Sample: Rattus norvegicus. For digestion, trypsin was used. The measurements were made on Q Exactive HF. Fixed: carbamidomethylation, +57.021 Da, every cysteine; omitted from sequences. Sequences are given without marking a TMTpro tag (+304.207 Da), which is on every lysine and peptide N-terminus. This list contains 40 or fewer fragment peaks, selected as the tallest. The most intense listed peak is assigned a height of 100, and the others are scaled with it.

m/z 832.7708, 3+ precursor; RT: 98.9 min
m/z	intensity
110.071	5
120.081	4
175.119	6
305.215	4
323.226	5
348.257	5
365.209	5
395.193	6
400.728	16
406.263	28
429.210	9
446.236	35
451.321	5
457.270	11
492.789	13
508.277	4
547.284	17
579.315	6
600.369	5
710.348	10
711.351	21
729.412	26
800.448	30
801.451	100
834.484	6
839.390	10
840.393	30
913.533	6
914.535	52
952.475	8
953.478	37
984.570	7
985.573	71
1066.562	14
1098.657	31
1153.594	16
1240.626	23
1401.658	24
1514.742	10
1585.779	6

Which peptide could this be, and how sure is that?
{"TPPEAIALCSSLLEYTPSSR": "very strong, 99%"}

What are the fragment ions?
446.236: y4+, 800.448: b5+, 406.263: b1+, 729.412: b4+, 547.284: y5+, 710.348: y6+, 839.390: y7+, 429.210: y4-NH3+, 952.475: y8+, 984.570: b7+, 175.119: y1+, 913.533: b6+, 579.315: int PPEAIA, 395.193: int PPEA, 600.369: b3+, 305.215: intact tag, 508.277: int PPEAI